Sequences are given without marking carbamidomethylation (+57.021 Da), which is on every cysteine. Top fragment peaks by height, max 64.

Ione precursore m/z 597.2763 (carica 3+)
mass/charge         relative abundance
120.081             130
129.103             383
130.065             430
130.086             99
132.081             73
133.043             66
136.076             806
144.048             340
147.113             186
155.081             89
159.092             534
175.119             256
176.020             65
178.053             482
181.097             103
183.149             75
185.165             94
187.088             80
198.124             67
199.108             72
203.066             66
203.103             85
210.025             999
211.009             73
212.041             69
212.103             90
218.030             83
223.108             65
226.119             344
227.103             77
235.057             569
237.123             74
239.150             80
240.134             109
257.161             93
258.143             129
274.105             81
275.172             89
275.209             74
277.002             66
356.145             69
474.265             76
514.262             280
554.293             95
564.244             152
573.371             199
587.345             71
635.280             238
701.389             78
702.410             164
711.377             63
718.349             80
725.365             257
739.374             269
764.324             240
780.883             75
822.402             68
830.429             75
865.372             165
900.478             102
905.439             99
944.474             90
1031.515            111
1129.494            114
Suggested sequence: GNDKVPGAWTEACEQK
Probability: 99%
Mods: only the fixed ones | Calculated monoisotopic mass: 1788.8101 Da | Bond coverage: 8 of 15 | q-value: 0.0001 | Source protein: Cytosolic 10-formyltetrahydrofolate dehydrogenase (ALDH1L1, O75891) | Protein's organism: Homo sapiens
Ions assigned:
159.092	imm. W
129.103	y1-H2O
226.119	int(PGA)
514.262	b5
739.374	b8
764.324	y6
635.280	y5
147.113	y1
865.372	y7
564.244	y4
258.143	y2-NH3
130.086	y1-NH3
257.161	y2-H2O
275.172	y2
133.043	imm. C(cam)
711.377	a8

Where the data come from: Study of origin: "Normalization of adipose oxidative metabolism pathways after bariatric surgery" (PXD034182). The sample comes from Homo sapiens. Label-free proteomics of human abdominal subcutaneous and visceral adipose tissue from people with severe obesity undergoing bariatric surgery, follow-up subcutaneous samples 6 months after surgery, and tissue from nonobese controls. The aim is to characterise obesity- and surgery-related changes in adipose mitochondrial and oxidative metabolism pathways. Tissue lysed in 1% sodium deoxycholate, top-12 serum protein depletion, reduction, alkylation, trypsin in-solution digestion, C18 desalting; nanoLC (Easy-nLC1200, C18) coupled to Q Exactive HF, label-free DDA. The sample: material: subcutaneous abdominal adipose tissue; clinical group: morbid obesity; time: baseline (at surgery). Enzymatic digestion was performed using trypsin. Data were collected with HCD fragmentation on Q Exactive HF.